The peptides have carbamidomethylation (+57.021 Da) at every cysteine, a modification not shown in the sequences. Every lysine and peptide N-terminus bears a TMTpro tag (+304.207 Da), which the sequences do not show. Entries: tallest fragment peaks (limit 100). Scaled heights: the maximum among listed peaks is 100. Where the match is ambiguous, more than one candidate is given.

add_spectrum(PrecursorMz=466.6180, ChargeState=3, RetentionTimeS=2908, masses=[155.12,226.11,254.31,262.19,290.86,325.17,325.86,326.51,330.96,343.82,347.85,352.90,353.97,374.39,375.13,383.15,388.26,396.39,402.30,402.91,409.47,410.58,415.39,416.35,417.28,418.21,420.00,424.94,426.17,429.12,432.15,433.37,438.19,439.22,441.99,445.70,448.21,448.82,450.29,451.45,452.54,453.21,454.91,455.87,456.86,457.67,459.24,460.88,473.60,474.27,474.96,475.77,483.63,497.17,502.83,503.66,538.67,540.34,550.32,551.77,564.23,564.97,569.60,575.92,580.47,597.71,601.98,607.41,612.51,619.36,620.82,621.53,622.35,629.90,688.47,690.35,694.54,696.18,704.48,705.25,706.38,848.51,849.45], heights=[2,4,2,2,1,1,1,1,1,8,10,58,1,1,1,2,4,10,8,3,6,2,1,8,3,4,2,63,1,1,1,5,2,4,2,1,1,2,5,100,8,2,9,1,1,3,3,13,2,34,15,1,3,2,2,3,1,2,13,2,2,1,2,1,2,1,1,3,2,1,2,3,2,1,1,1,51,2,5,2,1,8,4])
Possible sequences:
  QFNPGVK 99%
Calculated mass: 1396.8324 Da
Precursor mass error: -0.1 ppm
Explained intensity: 71%
Matched peaks: {"343.82": "y4-H2O^2", "347.85": "b3^2", "352.90": "y4^2", "396.39": "b4^2", "424.94": "b5^2", "451.45": "y1", "452.54": "y1 iso1", "460.88": "prec-H2O^3", "474.27": "b6^2", "483.63": "y6^2", "550.32": "y2", "580.47": "b2", "607.41": "y3", "694.54": "b3", "704.48": "y4", "848.51": "b5", "849.45": "b5 iso1"}

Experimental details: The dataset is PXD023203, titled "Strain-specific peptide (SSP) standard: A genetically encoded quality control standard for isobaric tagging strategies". Biological source: Mus musculus. Sample conditions: material: liver; mixed channels: liver from 8 mouse strains (129S1/SvImJ, A/J, C57BL/6J, CAST/EiJ, NOD/ShiLtJ, NZO/HlLtJ, PWK/PhJ, WSB/EiJ). Enzyme used for proteolysis: trypsin. The peptide ions were fragmented by CID; the mass spectrometer was Orbitrap Eclipse. Fragments were measured at unit resolution, so match them within 0.5 m/z.